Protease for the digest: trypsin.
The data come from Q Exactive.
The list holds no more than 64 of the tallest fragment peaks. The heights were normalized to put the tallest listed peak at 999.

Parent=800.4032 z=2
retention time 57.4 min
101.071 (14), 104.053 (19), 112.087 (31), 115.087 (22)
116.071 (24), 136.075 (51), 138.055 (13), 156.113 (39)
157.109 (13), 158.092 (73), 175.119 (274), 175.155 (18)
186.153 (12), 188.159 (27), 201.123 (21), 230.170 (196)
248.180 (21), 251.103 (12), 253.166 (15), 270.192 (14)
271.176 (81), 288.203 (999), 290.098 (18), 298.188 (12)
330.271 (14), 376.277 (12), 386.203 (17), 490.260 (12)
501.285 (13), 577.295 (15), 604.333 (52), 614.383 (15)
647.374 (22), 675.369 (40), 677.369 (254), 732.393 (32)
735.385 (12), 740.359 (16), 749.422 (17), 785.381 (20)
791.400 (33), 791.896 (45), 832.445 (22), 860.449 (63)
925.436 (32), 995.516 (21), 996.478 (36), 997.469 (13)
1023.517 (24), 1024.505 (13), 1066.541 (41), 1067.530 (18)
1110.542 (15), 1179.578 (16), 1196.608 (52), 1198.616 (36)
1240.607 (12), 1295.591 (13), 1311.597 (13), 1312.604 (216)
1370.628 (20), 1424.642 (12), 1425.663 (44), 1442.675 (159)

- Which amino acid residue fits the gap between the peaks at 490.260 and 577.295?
  It works out to 87.035, which fits serine (S) (residue mass 87.032).

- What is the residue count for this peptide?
  Peptide length = 12 residues.

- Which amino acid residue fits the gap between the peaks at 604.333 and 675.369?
  A gap of 71.036 fits alanine (A), residue mass 71.037.

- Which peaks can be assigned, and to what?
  [(288.203, "y2"), (175.119, "y1"), (677.369, "y10++"), (1312.604, "b10"), (230.170, "tag ion"), (271.176, "y2-NH3"), (158.092, "y1-NH3"), (860.449, "b6"), (604.333, "b3"), (136.075, "Y immonium"), (791.896, "parent-NH3++"), (675.369, "b4"), (996.478, "y9"), (791.400, "parent-H2O++"), (925.436, "y8"), (732.393, "b5"), (112.087, "R-NH3 immonium"), (1023.517, "b7"), (647.374, "a4"), (995.516, "a7"), (104.053, "M immonium"), (290.098, "internal SSD"), (386.203, "y3-NH3"), (1179.578, "b9-H2O"), (740.359, "y6"), (614.383, "internal K(tmt)AGQ"), (577.295, "y5"), (1110.542, "b8"), (101.071, "Q immonium"), (270.192, "y2-H2O"), (157.109, "y1-H2O"), (490.260, "y4"), (251.103, "internal YS")]

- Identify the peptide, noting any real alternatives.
  MDK(tmt)AGQYSSDLR, 0.99